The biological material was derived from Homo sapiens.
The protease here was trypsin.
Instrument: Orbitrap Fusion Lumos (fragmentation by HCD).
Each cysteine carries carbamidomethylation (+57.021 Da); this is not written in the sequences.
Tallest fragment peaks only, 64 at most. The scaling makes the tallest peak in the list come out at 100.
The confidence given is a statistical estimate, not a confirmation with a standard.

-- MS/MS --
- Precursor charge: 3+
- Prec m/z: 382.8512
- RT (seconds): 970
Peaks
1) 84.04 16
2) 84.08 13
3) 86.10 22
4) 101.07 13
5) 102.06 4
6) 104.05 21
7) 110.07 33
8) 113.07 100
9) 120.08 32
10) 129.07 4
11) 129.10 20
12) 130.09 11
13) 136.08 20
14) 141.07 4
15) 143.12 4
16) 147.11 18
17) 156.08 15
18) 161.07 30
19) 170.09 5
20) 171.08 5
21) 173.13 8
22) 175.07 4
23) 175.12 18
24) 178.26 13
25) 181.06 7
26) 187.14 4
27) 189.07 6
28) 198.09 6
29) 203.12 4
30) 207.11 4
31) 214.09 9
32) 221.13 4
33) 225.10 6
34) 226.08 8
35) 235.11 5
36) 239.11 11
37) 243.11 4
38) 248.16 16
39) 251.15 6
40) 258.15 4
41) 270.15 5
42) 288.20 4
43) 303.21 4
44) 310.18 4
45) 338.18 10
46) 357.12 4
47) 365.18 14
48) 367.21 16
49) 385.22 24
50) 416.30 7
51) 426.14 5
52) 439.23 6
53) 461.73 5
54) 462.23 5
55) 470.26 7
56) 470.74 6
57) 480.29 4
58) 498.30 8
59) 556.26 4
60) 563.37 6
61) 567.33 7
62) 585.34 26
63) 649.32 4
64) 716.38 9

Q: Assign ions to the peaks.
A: imm H (110.07), a2 (161.07), y5 (585.34), y3 (385.22), imm L/I (86.10), imm M (104.05), y1-H2O (129.10), y1 (147.11), imm Q-NH3 (84.04), y3-H2O (367.21), y2 (248.16), imm K-NH3 (84.08), imm Q (101.07), y1-NH3 (130.09), internal SIH (338.18), y6 (716.38), y4 (498.30), y5-H2O (567.33), internal SIHT (439.23), y8-H2O++ (470.74), b2 (189.07), y4-H2O (480.29)

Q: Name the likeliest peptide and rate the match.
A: {"GMQNMSIHTK": "firm"}

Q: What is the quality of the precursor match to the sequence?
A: Calculated m/z 382.8513 implies an error of -0.3 ppm.

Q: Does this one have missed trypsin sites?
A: No, none.

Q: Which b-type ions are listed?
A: b2.